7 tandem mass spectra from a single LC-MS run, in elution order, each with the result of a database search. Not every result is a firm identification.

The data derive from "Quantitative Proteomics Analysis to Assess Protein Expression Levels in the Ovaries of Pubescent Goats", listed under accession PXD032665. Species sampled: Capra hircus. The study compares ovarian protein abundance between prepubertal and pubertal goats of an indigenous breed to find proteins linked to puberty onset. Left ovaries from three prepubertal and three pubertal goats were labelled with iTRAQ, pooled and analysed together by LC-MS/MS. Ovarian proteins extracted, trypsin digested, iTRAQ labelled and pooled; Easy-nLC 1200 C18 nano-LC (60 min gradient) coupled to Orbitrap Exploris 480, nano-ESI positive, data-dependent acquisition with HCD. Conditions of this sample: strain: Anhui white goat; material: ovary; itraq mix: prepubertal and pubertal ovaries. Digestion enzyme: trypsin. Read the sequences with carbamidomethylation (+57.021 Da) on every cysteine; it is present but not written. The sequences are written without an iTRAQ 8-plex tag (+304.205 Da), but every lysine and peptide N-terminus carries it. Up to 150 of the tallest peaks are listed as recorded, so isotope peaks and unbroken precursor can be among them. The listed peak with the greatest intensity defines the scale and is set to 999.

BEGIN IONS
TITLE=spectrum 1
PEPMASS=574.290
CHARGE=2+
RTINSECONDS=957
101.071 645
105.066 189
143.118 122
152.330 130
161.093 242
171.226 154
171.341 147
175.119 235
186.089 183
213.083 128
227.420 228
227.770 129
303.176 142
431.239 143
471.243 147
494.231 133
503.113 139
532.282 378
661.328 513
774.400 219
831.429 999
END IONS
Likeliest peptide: unassigned

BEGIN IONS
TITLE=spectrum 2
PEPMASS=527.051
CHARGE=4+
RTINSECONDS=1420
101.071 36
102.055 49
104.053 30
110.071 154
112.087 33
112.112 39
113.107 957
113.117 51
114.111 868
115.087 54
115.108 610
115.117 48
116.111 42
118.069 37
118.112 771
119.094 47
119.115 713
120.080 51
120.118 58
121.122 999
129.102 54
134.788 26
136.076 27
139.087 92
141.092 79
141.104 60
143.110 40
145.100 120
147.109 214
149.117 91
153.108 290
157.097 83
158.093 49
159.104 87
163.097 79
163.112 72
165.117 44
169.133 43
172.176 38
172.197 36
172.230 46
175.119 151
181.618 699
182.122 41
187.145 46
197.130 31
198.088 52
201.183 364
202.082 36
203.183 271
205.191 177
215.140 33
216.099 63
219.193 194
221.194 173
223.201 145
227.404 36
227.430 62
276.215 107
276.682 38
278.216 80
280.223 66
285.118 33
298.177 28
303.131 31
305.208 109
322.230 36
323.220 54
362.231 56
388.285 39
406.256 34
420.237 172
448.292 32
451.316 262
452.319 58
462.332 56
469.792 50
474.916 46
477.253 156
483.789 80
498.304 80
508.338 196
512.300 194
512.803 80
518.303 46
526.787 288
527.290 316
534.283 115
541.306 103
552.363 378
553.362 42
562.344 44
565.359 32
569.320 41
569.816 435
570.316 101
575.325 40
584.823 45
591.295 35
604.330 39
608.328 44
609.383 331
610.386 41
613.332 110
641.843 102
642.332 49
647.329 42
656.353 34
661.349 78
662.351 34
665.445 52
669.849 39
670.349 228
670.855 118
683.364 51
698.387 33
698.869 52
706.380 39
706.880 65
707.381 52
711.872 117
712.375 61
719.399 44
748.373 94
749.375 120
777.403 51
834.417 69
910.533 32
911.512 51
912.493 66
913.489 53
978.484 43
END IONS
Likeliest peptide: no peptide assigned

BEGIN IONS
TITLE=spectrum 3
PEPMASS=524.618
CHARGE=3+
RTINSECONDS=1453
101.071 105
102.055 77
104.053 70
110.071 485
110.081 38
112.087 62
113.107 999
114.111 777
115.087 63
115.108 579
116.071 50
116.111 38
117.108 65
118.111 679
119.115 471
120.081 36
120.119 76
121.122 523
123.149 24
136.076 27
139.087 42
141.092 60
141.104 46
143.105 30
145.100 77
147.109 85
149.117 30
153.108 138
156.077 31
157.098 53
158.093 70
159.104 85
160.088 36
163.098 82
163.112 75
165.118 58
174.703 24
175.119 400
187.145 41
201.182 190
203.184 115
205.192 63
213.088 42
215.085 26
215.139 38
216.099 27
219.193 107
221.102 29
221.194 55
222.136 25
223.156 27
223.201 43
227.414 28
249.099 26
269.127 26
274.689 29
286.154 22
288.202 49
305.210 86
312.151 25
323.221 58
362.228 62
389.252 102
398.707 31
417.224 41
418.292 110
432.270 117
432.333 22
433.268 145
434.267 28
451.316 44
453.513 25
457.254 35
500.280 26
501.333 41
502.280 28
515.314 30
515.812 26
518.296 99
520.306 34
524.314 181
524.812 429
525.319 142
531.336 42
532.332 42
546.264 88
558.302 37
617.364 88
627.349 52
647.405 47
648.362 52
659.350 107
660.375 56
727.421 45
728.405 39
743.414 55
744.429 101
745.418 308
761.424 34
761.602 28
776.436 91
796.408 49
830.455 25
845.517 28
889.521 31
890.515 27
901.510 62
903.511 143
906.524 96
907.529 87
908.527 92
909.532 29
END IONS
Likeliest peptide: LTQEHIENQR
Probability correct: 95%
Competing matches: none close
Peaks accounted for: 101.07 imm Q, 102.06 imm E, 110.07 imm H, 112.09 imm R-NH3, 113.11 reporter ion, 114.11 reporter ion, 115.11 reporter ion, 116.11 reporter ion, 117.11 reporter ion, 118.11 reporter ion, 119.12 reporter ion, 120.12 reporter ion, 121.12 reporter ion, 158.09 y1-NH3, 175.12 y1, 286.15 y2-NH3, 398.71 y6^2, 417.22 y3, 418.29 b1, 457.25 b5^2, 501.33 b2-H2O, 546.26 y4, 647.41 b3, 659.35 y5, 776.44 b4, 796.41 y6

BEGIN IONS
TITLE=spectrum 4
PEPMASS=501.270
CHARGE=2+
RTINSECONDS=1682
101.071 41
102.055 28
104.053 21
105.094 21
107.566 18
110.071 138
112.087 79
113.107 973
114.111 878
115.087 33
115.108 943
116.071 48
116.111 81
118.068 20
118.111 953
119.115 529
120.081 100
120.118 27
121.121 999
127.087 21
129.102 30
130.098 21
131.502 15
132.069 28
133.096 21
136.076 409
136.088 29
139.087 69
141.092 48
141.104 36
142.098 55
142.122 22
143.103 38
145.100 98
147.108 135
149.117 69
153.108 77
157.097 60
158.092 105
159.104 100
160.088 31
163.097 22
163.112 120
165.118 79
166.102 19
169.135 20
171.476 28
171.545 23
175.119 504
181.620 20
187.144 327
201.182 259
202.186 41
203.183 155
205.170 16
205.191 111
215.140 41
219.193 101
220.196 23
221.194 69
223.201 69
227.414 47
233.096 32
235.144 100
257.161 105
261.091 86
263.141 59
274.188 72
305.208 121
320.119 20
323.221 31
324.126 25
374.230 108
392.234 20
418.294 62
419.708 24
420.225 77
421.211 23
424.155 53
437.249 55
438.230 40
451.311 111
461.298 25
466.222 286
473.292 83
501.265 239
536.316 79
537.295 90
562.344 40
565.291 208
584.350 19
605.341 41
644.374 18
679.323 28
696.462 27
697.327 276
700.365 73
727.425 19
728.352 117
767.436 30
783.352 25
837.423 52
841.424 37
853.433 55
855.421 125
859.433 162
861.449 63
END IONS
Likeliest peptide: unassigned

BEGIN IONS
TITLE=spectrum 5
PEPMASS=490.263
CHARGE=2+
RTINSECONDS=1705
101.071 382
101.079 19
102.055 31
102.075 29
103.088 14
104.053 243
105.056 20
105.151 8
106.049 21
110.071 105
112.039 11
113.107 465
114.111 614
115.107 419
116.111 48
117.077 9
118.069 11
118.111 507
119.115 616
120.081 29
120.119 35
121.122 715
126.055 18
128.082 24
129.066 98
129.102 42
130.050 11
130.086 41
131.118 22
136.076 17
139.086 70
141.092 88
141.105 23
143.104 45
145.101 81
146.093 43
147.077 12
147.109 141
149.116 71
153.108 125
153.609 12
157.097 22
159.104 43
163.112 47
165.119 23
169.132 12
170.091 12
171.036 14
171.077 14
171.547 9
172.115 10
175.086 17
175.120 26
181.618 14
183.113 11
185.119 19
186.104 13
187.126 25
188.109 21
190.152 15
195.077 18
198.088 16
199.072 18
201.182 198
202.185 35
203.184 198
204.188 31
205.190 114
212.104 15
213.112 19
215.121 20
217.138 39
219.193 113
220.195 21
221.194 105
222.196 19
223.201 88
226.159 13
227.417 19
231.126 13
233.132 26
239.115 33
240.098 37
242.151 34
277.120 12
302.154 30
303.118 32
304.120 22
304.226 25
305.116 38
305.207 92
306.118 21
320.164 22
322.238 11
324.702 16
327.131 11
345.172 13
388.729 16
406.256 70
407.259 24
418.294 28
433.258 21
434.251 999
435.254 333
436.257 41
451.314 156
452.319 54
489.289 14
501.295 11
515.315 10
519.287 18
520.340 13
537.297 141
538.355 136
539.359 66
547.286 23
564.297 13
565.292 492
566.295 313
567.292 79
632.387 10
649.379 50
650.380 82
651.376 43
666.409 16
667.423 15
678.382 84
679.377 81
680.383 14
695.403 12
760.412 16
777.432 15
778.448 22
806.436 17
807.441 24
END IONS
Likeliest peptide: unidentified

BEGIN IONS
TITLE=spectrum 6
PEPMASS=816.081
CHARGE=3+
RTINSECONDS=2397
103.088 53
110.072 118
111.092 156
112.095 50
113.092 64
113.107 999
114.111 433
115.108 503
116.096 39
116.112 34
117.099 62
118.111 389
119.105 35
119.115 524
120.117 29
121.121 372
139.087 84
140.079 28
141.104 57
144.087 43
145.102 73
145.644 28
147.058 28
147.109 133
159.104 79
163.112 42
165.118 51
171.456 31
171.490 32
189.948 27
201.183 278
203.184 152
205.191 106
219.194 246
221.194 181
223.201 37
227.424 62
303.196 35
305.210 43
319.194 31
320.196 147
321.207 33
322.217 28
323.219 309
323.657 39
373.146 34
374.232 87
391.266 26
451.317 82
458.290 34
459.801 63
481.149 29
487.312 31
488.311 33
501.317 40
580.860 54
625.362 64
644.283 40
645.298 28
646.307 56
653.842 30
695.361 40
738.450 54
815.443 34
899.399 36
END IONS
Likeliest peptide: no peptide assigned

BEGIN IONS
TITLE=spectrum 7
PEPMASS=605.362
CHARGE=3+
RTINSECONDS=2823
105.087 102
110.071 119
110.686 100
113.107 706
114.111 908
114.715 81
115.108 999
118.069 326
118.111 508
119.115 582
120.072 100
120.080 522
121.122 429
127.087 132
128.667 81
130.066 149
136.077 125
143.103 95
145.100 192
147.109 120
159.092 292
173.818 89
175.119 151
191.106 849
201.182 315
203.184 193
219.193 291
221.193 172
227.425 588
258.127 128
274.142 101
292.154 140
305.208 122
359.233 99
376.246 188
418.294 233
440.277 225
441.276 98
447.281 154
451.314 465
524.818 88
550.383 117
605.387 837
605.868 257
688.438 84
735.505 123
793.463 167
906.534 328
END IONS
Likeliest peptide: no reliable match